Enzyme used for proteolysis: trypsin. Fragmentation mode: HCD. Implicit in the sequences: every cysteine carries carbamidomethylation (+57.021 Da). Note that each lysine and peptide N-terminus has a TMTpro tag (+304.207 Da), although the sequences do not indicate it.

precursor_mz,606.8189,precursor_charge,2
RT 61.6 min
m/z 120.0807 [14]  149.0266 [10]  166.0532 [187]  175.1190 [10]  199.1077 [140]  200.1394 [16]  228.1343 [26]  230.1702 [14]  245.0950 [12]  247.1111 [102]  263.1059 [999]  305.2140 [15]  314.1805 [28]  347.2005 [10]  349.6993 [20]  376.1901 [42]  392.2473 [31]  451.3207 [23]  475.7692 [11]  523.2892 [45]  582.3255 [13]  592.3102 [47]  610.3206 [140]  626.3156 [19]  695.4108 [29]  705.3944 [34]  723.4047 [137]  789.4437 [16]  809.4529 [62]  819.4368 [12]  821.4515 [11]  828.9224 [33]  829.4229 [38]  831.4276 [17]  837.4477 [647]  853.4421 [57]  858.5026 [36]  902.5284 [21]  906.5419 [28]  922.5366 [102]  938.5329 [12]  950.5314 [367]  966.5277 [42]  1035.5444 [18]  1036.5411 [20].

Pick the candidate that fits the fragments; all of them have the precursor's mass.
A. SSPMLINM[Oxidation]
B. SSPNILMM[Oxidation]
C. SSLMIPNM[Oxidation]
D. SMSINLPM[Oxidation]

D - SMSINLPM[Oxidation]. b and y ions matched to peaks: 2 for A, 2 for B, 3 for C and 9 for D.

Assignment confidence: 99%
Assignments:
- y1, 166.0532
- y2-CH4SO, 199.1077
- int. IN-CO, 200.1394
- int. IN, 228.1343
- y2-H2O, 245.0950
- y2, 263.1059
- tag ion, 305.2140
- y3, 376.1901
- b1, 392.2473
- b2, 523.2892
- a3, 582.3255
- b3-H2O, 592.3102
- b3, 610.3206
- a4, 695.4108
- b4-H2O, 705.3944
- b4, 723.4047
- a5, 809.4529
- b5-H2O, 819.4368
- b5, 837.4477
- a6, 922.5366
- b6, 950.5314